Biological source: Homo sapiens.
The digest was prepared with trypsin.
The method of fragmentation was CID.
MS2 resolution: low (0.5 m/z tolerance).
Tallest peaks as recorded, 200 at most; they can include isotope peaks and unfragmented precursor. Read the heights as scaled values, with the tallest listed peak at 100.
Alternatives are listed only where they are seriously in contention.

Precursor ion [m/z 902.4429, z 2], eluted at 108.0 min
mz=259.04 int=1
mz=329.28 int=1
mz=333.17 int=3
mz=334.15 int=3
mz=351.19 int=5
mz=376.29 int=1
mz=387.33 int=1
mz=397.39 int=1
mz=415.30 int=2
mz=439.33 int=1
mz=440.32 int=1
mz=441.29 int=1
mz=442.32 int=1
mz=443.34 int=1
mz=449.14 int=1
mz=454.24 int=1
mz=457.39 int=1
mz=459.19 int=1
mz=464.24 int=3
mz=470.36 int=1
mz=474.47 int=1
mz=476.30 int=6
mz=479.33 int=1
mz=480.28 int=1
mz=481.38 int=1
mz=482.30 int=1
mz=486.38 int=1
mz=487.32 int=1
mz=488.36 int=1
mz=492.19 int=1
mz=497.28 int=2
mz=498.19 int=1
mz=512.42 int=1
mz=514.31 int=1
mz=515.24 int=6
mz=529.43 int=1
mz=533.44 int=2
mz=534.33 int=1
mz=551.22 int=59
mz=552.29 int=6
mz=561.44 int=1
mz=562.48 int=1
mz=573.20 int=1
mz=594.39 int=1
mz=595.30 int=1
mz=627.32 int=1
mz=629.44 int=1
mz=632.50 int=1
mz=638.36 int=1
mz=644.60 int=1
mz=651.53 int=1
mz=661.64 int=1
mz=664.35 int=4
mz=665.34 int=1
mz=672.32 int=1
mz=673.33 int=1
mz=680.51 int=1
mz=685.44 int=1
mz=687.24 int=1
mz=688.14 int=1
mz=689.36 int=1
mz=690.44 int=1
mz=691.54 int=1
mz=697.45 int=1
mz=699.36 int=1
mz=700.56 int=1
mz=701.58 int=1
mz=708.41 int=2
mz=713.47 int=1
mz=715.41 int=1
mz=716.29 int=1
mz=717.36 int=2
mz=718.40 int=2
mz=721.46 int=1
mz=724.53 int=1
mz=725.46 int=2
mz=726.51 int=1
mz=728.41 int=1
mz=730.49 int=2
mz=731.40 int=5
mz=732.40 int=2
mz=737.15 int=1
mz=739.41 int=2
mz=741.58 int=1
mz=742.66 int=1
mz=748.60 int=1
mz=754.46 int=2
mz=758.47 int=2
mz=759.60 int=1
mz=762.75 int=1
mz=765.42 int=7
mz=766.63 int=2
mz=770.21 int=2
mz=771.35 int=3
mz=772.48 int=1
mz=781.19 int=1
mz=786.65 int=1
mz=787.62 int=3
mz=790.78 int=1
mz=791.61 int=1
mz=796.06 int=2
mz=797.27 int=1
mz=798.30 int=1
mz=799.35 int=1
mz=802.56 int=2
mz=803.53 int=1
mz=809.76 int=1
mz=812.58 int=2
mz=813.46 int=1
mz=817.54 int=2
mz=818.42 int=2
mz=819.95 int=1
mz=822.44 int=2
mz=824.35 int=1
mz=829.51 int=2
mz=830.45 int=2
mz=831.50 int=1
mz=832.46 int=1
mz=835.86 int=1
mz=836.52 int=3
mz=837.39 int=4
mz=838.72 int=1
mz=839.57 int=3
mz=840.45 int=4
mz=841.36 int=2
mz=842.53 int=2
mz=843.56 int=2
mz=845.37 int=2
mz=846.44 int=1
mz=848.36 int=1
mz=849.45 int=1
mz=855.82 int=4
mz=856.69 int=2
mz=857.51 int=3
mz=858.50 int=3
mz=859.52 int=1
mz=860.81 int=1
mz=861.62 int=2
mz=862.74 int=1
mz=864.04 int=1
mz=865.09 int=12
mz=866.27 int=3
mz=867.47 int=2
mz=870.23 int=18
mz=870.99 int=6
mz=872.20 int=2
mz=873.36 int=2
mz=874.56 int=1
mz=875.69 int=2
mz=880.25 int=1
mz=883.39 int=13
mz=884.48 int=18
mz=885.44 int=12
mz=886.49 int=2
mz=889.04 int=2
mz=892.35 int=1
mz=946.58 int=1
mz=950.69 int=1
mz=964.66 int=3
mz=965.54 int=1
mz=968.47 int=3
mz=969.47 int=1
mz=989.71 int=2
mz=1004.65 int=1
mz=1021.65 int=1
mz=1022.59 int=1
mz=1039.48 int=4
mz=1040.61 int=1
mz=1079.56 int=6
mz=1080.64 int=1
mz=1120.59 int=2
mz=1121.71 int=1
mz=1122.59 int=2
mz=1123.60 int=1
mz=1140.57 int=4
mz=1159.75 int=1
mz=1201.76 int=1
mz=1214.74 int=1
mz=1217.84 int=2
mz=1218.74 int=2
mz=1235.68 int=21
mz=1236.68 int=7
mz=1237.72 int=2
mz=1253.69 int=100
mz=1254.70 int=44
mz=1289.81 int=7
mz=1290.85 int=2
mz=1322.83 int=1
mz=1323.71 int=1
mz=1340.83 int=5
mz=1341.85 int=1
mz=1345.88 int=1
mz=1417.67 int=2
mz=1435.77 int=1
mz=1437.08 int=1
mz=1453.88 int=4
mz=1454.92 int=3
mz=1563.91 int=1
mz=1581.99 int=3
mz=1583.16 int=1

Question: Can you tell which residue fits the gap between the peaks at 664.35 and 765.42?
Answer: The peaks are 101.07 apart, matching threonine (T) with residue mass 101.05.

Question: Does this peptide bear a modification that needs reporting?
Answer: Yes, list oxidation on M16.

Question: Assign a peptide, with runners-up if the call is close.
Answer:
1. LGTDQPLDQATISLQM(+15.99)G (prob. 0.99)

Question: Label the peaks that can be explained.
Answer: 1253.69 b(12), 551.22 y(5), 1254.70 b(12) iso1, 1235.68 b(12)-H2O, 1289.81 y(12), 765.42 y(7), 1079.56 y(10), 515.24 b(5), 552.29 y(5) iso1, 351.19 y(3), 1340.83 b(13), 1039.48 b(10), 840.45 b(8), 1140.57 b(11), 664.35 y(6), 1453.88 b(14), 464.24 y(4), 836.52 y(8), 1581.99 b(15), 1454.92 b(14) iso1, 968.47 b(9), 334.15 y(3)-NH3, 333.17 y(3)-H2O, 964.66 y(9), 1290.85 y(12) iso1, 841.36 b(8) iso1, 1040.61 b(10) iso1, 665.34 y(6) iso1, 1583.16 b(15) iso1, 969.47 b(9) iso1, 965.54 y(9) iso1, 1341.85 b(13) iso1, 1080.64 y(10) iso1